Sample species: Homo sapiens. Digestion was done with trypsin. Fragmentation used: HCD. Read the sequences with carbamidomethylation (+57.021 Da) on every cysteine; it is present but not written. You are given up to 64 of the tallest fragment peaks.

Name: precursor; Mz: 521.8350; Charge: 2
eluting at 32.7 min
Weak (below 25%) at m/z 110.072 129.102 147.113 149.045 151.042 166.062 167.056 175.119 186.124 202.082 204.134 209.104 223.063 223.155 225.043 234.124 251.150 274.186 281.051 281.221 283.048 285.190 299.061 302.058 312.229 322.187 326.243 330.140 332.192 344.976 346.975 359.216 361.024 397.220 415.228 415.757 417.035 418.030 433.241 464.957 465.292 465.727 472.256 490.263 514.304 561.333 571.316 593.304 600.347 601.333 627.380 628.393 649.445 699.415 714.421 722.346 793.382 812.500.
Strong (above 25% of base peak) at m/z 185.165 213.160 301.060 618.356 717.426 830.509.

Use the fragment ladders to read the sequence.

The precursor, m/z 521.8350 with charge state 2+, has neutral mass 1041.655 Da.

y ions read from the C-terminal end; the starting point is water plus a proton (19.018):
y1 147.113: +128.095 = K
y2 204.134: +57.021 = G
y? 332.192: +128.058 = a gap that may be Q, or A + G (this step gives no order)
y? 433.241: +101.049 = T
y? 561.333: +128.092 = K
y? 618.356: +57.023 = G
y? 717.426: +99.070 = V
y? 830.509: +113.083 = L/I
The last y ion falls 212.15 short of MH+, which corresponds to a gap that may be L/I + V (this step gives no order)

In the b series, reading runs from the N-terminus and begins at a proton (1.007):
b2 213.160: +212.153 = a gap that may be L/I + V (this step gives no order)
b3 326.243: +113.083 = L/I

What the steps support is {212.153}LVGKT{128.058}GK; they leave the rest open. L is written for L/I.

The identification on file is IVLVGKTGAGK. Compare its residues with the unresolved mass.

IV accounts for the 212.153 gap (calc. 212.152).
GA accounts for the 128.058 gap (calc. 128.059).
The peptide's calculated mass is 1041.655 Da.

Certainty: very high, 99%
Identified fragments: y1-H2O (129.10), y1 (147.11), a2 (185.17), y2-H2O (186.12), y2 (204.13), b2 (213.16), VGK internal (285.19), VLV internal (312.23), b3 (326.24), y4 (332.19), y8²⁺ (359.22), y5-H2O (415.23), y9²⁺ (415.76), y5 (433.24), y10²⁺ (465.29), y6 (561.33), y7-H2O (600.35), y7-NH3 (601.33), y7 (618.36), y8-H2O (699.42), y8 (717.43), y9-H2O (812.50), y9 (830.51)